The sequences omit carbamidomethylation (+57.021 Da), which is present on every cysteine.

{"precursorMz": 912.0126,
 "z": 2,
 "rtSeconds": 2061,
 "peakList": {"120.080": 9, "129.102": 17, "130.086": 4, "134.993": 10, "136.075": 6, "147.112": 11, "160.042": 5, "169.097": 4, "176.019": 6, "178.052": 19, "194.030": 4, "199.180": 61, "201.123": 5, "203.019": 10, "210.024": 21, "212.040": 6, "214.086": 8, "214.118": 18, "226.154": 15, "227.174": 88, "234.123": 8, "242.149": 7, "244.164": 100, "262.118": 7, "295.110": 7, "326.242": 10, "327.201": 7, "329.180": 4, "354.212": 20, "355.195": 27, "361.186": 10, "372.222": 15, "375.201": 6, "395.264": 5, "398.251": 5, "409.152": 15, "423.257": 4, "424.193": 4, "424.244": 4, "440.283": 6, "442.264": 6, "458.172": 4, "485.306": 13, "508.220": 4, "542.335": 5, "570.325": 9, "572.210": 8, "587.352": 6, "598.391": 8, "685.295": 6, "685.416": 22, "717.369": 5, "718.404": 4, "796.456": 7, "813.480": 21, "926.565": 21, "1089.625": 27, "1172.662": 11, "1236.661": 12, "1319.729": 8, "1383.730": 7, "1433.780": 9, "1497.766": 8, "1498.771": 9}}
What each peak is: 147.112 = y1, 244.164 = y2, 372.222 = y3, 485.306 = y4, 598.391 = y5, 685.416 = y6, 813.480 = y7, 926.565 = y8, 1089.625 = y9, 1236.661 = y10, 1383.730 = y11, 1497.766 = y12, 227.174 = b2, 326.242 = b3, 440.283 = b4, 587.352 = b5, 129.102 = y1-18, 130.086 = y1-17, 226.154 = y2-18, 354.212 = y3-18, 355.195 = y3-17, 796.456 = y7-17, 1172.662 = y10-64, 1319.729 = y11-64, 423.257 = b4-17, 570.325 = b5-17, 1433.780 = b12-18, 199.180 = a2, 201.123 = int(SL), 214.118 = int(VN), 234.123 = int(NF-28), 242.149 = int(LQ), 262.118 = int(NF), 295.110 = int(FM[Oxidation]), 327.201 = int(LVN), 329.180 = int(LQS), 361.186 = int(VNF), 409.152 = int(NFM[Oxidation]), 442.264 = int(LQSL), 458.172 = int(FM[Oxidation]Y), 508.220 = int(VNFM[Oxidation]), 120.080 = immonium F, 136.075 = immonium Y, 1498.771 = y12 M+1
Proposed sequence: LLVNFM[Oxidation]YLQSLLQPK (prob. 99%)
Modified residues: oxidation on M6
Monoisotopic mass: 1822.0063 Da
Bond coverage: 13 of 14
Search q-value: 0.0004
Protein's organism: Mus musculus
Residues the ladder does not order: none

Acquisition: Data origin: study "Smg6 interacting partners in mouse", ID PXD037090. The sample comes from Mus musculus. Sample details: material: testis lysate; treatment: immunoprecipitation with anti-SMG7. Proteolysis was carried out with trypsin. Acquisition: HCD on LTQ Orbitrap Elite.